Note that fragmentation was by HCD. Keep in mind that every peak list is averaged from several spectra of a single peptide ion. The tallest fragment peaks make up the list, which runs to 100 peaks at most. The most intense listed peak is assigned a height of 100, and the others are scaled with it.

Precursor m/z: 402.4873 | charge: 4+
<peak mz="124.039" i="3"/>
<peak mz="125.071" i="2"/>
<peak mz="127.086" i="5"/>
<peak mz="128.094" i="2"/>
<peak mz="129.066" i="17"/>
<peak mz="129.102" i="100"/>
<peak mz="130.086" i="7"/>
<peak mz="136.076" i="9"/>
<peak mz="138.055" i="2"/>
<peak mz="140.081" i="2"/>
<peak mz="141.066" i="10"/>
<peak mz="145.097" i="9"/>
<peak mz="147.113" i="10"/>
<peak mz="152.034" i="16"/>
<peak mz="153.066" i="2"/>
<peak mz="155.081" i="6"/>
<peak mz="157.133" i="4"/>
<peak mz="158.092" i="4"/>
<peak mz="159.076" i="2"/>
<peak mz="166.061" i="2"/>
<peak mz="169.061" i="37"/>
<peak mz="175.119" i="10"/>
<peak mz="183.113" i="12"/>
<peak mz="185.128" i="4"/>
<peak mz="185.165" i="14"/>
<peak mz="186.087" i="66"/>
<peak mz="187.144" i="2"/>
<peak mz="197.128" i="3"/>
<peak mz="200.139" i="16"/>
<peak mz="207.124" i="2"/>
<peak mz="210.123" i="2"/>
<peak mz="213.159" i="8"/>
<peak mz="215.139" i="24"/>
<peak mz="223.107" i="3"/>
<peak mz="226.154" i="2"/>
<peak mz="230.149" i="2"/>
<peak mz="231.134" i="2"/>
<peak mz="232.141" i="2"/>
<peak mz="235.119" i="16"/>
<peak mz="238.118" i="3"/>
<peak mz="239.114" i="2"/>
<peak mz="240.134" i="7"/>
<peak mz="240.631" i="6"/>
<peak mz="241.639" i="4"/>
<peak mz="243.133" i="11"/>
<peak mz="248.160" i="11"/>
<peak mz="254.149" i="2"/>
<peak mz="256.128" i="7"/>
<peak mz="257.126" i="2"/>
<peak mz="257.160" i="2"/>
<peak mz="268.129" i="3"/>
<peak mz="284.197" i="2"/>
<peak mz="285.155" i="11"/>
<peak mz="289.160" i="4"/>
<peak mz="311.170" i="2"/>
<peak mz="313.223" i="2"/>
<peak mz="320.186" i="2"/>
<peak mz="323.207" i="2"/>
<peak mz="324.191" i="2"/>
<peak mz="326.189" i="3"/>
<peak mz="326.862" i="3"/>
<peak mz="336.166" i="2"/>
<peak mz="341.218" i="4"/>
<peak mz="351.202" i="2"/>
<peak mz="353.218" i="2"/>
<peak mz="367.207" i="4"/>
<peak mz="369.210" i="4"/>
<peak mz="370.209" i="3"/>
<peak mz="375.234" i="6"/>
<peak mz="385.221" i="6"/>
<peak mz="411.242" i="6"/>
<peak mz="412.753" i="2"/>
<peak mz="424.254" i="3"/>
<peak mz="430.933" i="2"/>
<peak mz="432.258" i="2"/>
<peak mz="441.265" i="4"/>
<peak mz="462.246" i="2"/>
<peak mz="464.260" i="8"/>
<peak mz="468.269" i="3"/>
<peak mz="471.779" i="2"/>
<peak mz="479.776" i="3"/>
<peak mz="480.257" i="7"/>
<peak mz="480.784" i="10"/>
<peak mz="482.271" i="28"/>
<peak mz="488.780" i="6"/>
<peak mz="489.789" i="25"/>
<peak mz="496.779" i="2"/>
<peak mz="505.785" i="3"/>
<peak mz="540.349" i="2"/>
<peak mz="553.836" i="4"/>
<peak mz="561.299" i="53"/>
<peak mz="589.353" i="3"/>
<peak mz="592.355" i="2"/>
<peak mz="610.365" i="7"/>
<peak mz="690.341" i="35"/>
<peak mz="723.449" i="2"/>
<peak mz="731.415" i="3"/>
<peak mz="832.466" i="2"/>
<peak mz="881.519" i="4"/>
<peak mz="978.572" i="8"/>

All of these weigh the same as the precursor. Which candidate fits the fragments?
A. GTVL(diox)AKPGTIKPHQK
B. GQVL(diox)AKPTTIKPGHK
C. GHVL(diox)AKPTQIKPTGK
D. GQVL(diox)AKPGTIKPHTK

D, which is GQVL(diox)AKPGTIKPHTK.

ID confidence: firm
Annotated peaks: 129.10 y1-H2O+ | 130.09 y1-NH3+ | 147.11 y1+ | 158.09 a2+ | 169.06 b2-NH3+ | 186.09 b2+ | 230.15 y2-H2O+ | 231.13 y2-NH3+ | 238.12 int(PGT-H2O) | 241.64 y4++ | 248.16 y2+ | 256.13 int(PGT) | 257.16 a3+ | 268.13 b3-NH3+ | 285.16 b3+ | 326.86 y9+++ | 336.17 int(PHT) | 367.21 y3-H2O+ | 369.21 int(PGTI) | 385.22 y3+ | 412.75 y7++ | 432.26 y8-H2O++ | 441.27 y8++ | 464.26 y4-H2O+ | 480.78 y9-H2O++ | 482.27 y4+ | 489.79 y9++ | 553.84 y10++ | 589.35 y11++ | 592.36 y5-H2O+ | 610.37 y5+ | 723.45 y6+ | 881.52 y8+ | 978.57 y9+